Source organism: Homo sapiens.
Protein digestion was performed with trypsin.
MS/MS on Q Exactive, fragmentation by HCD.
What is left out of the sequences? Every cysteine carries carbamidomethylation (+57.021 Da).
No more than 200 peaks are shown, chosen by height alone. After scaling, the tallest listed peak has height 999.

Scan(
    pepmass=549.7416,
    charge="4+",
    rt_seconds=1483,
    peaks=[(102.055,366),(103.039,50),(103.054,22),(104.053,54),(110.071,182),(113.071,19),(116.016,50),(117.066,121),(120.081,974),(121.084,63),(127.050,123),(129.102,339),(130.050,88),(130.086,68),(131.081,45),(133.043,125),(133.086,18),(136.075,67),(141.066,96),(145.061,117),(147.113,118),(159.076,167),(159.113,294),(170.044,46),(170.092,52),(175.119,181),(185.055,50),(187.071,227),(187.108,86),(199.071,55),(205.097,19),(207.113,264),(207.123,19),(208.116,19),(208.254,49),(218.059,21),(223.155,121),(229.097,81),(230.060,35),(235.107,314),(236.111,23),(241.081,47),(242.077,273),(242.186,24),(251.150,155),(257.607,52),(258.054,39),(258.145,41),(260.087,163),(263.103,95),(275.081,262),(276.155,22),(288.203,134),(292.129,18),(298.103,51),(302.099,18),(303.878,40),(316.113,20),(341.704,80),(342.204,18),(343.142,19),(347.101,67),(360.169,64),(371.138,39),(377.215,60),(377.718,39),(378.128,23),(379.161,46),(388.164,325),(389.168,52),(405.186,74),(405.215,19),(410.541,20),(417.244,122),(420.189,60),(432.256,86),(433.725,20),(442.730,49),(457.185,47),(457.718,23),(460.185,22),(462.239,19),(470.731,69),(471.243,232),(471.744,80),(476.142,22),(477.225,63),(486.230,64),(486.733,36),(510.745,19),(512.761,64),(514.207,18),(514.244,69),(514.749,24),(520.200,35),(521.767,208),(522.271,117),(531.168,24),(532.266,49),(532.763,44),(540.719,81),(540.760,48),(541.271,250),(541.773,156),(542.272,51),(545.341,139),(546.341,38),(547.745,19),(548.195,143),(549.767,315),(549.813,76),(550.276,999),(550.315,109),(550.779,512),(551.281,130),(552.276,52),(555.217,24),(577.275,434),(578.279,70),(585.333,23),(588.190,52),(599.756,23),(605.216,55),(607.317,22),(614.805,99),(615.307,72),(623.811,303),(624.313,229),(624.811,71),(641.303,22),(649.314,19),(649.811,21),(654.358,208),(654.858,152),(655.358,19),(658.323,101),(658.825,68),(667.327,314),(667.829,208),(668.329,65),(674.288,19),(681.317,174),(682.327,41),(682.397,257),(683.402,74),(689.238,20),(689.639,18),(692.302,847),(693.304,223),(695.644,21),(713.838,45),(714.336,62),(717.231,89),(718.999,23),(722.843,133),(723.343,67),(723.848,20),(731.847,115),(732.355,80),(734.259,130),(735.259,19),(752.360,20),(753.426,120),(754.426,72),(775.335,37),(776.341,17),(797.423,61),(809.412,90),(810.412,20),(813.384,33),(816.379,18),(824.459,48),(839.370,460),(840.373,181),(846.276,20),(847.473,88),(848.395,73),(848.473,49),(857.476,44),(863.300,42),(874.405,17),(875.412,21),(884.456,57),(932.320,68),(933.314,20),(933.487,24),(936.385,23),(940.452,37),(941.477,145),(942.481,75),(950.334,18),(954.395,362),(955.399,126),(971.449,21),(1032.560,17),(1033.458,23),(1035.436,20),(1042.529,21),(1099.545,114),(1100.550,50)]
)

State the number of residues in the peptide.
Residue count: 19.

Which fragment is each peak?
mz,ion
147.113,y1 +K
276.155,y2 +E
432.256,y3 +R
545.341,y4 +L
682.397,y5 +H
341.704,y5^2+
797.423,y6 +D
884.456,y7 +S
442.730,y7^2+
941.477,y8 +G
471.243,y8^2+
1042.529,y9 +T
521.767,y9^2+
1099.545,y10 +G
623.811,y11^2+ +F
667.327,y12^2+ +S
731.847,y13^2+ +E
275.081,b2 +CN
388.164,b3 +L
605.216,b5 +CG
734.259,b6 +E
863.300,b7 +E
950.334,b8 +S
129.102,y1-H2O
130.086,y1-NH3
258.145,y2-H2O
433.725,y7-H2O^2+
462.239,y8-H2O^2+
512.761,y9-H2O^2+
541.271,y10-H2O^2+
614.805,y11-H2O^2+
658.323,y12-H2O^2+
722.843,y13-H2O^2+
258.054,b2-NH3
371.138,b3-NH3
531.168,b4-NH3
588.190,b5-NH3
717.231,b6-NH3
846.276,b7-NH3
932.320,b8-H2O
133.043,a1
360.169,a3
292.129,internal SFG
298.103,internal GEE-H2O
316.113,internal GEE
347.101,internal CGE
460.185,internal LCGE
476.142,internal CGEE
102.055,imm E
110.071,imm H
120.081,imm F
121.084,imm F iso1
342.204,y5^2+ iso1
389.168,b3 iso1
471.744,y8^2+ iso1
522.271,y9^2+ iso1
541.773,y10-H2O^2+ iso1
542.272,y10-H2O^2+ iso2
546.341,y4 iso1
615.307,y11-H2O^2+ iso1
624.313,y11^2+ iso1
624.811,y11^2+ iso2
658.825,y12-H2O^2+ iso1
667.829,y12^2+ iso1
668.329,y12^2+ iso2
683.402,y5 iso1
723.343,y13-H2O^2+ iso1
723.848,y13-H2O^2+ iso2
732.355,y13^2+ iso1
735.259,b6 iso1
942.481,y8 iso1
1100.550,y10 iso1

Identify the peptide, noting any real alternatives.
CNLCGEESFGTGSDHLREK
Est. probability: 99%
Other candidates: none in contention
Probable co-eluting peptide: GSDFDCELR/2 at m/z 549.73, with b2 145.061, y1 175.119, b3 260.087, y2 288.203, y3 417.244, y4 577.275, y5 692.302, y6 839.370, y7 954.395